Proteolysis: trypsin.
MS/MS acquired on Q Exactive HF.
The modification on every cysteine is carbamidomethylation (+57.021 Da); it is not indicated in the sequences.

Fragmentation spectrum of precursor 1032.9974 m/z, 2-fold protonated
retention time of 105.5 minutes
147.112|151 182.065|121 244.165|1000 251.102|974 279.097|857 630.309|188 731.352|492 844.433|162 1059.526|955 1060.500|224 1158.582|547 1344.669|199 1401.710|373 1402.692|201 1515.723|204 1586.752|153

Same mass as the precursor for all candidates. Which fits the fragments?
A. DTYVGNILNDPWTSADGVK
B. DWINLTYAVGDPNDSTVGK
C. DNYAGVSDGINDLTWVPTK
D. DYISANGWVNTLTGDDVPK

D = DYISANGWVNTLTGDDVPK.

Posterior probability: 99%
Fragment ions: 147.11 -> y1 | 244.17 -> y2 | 630.31 -> y6 | 731.35 -> y7 | 844.43 -> y8 | 1059.53 -> y10 | 1158.58 -> y11 | 1344.67 -> y12 | 1401.71 -> y13 | 1515.72 -> y14 | 1586.75 -> y15 | 279.10 -> b2 | 251.10 -> a2